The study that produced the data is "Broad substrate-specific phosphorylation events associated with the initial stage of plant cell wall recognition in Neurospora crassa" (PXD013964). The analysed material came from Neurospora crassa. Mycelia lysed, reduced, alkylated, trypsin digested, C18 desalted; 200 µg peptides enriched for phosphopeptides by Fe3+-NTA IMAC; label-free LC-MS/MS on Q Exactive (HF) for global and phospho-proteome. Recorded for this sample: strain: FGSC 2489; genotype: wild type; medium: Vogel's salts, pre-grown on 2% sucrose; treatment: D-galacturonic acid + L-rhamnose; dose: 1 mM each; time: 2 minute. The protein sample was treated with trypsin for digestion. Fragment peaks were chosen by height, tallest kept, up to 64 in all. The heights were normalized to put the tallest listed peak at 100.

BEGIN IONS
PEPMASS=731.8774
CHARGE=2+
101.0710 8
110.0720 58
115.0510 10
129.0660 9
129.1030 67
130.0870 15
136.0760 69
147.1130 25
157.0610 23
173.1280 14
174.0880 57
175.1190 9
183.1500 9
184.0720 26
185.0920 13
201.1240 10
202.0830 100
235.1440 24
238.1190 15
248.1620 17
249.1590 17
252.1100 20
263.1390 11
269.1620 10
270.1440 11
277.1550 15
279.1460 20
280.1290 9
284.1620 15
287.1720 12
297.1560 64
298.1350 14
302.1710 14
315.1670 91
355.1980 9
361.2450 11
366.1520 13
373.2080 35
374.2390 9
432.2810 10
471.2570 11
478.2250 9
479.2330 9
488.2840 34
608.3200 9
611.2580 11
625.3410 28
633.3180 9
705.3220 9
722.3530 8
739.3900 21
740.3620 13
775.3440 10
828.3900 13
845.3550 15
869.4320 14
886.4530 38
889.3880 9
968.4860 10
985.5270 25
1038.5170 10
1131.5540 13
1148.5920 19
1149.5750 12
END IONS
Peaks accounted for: 147.1130: y1 +K, 374.2390: y3 +NL, 488.2840: y4 +N, 625.3410: y5 +H, 739.3900: y6 +N, 886.4530: y7 +F, 985.5270: y8 +V, 1148.5920: y9 +Y, 202.0830: b2 +NS, 315.1670: b3 +I, 478.2250: b4 +Y, 129.1030: y1-H2O, 130.0870: y1-NH3, 471.2570: y4-NH3, 608.3200: y5-NH3, 722.3530: y6-NH3, 869.4320: y7-NH3, 968.4860: y8-NH3, 1131.5540: y9-NH3, 184.0720: b2-H2O, 297.1560: b3-H2O, 298.1350: b3-NH3, 479.2330: b8-H2O++, 174.0880: a2, 287.1720: a3, 173.1280: internal-SI-CO, 201.1240: internal-SI, 235.1440: internal-YV-CO, 249.1590: internal-IY-CO, 252.1100: internal-NH, 263.1390: internal-YV, 277.1550: internal-IY, 366.1520: internal-NHN, 110.0720: Imm-H, 136.0760: Imm-Y
Proposed sequence: NSIYVFNHNNLK
Confidence in the match: 0.99
Alternatives: nothing close
Mods: none; Theoretical neutral mass: 1461.7365 Da; Explained intensity: 73%; Species: Neurospora crassa; Order not fixed by the main ion series: N1-S2, N10-L11